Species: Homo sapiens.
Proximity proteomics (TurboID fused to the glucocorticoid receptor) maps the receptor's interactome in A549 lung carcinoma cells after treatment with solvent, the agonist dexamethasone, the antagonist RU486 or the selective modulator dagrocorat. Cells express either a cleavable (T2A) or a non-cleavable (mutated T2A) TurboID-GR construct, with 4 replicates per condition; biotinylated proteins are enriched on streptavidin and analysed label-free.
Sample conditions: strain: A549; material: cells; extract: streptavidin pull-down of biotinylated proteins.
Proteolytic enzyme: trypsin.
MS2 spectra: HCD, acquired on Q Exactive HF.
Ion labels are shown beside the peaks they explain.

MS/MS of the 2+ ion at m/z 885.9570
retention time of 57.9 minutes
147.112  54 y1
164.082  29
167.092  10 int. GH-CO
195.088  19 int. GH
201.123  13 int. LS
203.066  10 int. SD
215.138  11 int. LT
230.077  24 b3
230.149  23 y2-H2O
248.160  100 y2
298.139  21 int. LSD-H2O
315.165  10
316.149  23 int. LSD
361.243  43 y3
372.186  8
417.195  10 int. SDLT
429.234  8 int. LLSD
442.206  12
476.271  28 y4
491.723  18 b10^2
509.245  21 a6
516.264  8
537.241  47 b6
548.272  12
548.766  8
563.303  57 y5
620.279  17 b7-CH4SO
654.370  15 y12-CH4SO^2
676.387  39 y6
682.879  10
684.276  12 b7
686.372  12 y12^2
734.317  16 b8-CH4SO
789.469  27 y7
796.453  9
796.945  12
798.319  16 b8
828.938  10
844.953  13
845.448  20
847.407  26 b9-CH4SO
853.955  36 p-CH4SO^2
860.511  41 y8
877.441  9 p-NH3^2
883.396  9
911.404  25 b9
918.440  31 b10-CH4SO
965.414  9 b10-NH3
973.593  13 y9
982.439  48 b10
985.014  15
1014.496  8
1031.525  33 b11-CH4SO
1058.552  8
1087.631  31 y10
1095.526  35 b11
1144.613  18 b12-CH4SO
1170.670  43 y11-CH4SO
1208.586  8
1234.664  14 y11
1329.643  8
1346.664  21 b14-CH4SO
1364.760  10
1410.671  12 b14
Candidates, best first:
  N(+0.98)GGLGHM(+15.99)NIALLSDLTK, probability 0.80
  something unlisted, probability 0.20